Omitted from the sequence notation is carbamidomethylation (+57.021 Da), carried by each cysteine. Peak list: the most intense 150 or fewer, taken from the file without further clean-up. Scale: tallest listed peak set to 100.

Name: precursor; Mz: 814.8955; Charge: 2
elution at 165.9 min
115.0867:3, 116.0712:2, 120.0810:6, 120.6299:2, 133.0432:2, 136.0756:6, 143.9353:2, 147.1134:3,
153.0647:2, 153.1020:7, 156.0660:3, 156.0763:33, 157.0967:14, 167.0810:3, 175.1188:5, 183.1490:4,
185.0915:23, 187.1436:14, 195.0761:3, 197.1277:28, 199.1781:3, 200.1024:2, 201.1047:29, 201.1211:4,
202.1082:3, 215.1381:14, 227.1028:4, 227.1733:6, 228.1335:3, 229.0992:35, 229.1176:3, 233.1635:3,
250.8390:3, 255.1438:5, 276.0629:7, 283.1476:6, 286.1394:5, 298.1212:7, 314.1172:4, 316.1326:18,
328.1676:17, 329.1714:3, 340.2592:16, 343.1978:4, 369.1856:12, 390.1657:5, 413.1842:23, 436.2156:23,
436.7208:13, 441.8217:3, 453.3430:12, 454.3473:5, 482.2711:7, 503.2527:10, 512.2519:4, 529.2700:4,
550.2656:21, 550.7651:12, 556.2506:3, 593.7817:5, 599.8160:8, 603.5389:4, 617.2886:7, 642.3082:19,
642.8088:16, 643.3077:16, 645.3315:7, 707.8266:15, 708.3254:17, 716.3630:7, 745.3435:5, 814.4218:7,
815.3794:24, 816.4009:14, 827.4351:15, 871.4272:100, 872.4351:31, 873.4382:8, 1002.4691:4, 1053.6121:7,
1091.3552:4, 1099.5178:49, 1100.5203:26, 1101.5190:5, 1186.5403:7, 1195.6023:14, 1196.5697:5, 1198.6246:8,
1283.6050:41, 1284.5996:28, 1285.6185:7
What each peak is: y1+ = 156.0763, y2+ = 255.1438, y3+ = 369.1856, y4+ = 482.2711, y5+ = 645.3315, y7+ = 871.4272, y7++ = 436.2156, y8+ = 1002.4691, y9+ = 1099.5178, y9++ = 550.2656, y10+ = 1186.5403, y10++ = 593.7817, y11+ = 1283.6050, y11++ = 642.3082, y12++ = 707.8266, b2+ = 215.1381, b2-H2O+ = 197.1277, b3-H2O+ = 328.1676, b5-H2O+ = 512.2519, a2+ = 187.1436, internal PS-CO = 157.0967, internal PS-H2O = 167.0810, internal PS = 185.0915, internal MP-CO = 201.1047, internal PE = 227.1028, internal LN = 228.1335, internal MP = 229.0992, internal MPS-H2O = 298.1212, internal MPS = 316.1326, internal PEY = 390.1657, internal MPSP = 413.1842, internal PEYLN = 617.2886, internal PEYLNV = 716.3630, imm. Y = 136.0756, internal MP-CO M+1 = 202.1082, b3-H2O+ M+1 = 329.1714, y7++ M+1 = 436.7208, y9++ M+1 = 550.7651, y11++ M+1 = 642.8088, y11++ M+2 = 643.3077, y12++ M+1 = 708.3254, y7+ M+1 = 872.4351, y7+ M+2 = 873.4382, y9+ M+1 = 1100.5203, y9+ M+2 = 1101.5190, y11+ M+1 = 1284.5996
Interpretation: LTMPSPMPEYLNVH
How sure: confident
Lower-ranked matches: nothing close
Modifications: none; Calculated monoisotopic mass: 1627.7738 Da; Error: +1.6 ppm; Explained intensity: 74%; Neutral mass: 1627.776 Da; Residues whose order the peaks leave open: L1-T2, P8-E9

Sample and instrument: The specimen is from Homo sapiens. Experimental condition: strain: K562; treatment: none (nuclear proteome); extract: nuclear extract, FASP digest; method: label-free, SAX fractionation; fraction: SAX pH 6. Peptides were fragmented with HCD.